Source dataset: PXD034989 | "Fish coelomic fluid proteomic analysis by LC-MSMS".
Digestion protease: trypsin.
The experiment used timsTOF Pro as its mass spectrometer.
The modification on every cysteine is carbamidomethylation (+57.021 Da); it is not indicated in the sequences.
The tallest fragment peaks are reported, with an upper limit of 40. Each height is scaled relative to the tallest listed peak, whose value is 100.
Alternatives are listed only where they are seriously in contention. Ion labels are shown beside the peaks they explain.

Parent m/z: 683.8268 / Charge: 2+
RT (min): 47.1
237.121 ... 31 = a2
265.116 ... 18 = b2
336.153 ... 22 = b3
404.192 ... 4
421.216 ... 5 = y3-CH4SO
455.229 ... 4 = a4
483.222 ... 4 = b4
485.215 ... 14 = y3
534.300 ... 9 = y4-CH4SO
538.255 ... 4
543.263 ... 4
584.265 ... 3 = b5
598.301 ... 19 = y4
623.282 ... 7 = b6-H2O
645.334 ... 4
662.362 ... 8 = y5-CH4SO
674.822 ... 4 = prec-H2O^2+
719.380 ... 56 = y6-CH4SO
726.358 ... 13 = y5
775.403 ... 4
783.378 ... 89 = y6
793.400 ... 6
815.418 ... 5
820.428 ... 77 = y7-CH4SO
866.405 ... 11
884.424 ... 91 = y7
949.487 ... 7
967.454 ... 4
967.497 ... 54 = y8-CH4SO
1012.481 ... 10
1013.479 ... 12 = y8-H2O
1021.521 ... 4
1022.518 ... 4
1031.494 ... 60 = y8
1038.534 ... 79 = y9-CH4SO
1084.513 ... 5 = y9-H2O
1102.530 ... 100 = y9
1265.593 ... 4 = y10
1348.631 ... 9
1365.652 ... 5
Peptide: TYAFTGQIYM(+15.99)R
Confidence: firm, 99%
Competing matches: none found
Mods: oxidation on M10
Elemental formula: C62H91N15O18S
Theoretical neutral mass: 1365.6387 Da
Mass error: +0.2 ppm
Protein: Hemopexin (hpxb, A0A1S3MVQ2)
Residues: 268-278
Precursor neutral mass: 1365.639 Da
Order not shown by the fragments: Y9-R11